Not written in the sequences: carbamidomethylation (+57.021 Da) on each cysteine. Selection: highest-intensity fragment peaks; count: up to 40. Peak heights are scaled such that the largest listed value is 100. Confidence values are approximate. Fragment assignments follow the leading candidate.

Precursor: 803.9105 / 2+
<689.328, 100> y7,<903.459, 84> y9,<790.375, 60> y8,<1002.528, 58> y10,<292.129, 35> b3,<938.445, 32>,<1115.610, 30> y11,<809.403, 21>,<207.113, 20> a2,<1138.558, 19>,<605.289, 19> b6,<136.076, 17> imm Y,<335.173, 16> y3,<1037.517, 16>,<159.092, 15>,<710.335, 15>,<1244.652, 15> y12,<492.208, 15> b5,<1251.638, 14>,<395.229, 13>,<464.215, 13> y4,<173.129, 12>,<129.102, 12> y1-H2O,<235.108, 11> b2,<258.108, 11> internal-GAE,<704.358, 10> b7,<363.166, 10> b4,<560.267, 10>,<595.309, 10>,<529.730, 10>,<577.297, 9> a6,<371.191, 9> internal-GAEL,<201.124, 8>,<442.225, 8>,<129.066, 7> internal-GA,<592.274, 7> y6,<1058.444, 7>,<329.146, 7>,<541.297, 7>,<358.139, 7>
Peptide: AYGAELVLTPGAEGMK, very strong, 99%
Mods: none
Mass error: -0.5 ppm
Explained intensity: 71%
Cleavages seen: 11 of 15
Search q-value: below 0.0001
Order not fixed by the main ion series: A1-Y2, G11-A12, G14-K16
Another precursor seems to contribute: WEKQEGNEGVLTVEVDAETFK [z=3] - y3 395.23, y5 595.31, y6 710.34, y7 809.40, y8 938.45, y9 1037.52, y10 1138.56, y11 1251.64

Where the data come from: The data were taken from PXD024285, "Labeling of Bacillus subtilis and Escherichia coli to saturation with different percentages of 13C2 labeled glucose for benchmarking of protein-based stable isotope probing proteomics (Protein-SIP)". The study's record names Escherichia coli and Bacillus subtilis subsp. subtilis 6051-HGW. The protein sample was treated with trypsin for digestion. How were the spectra acquired? On Q Exactive Plus, using HCD.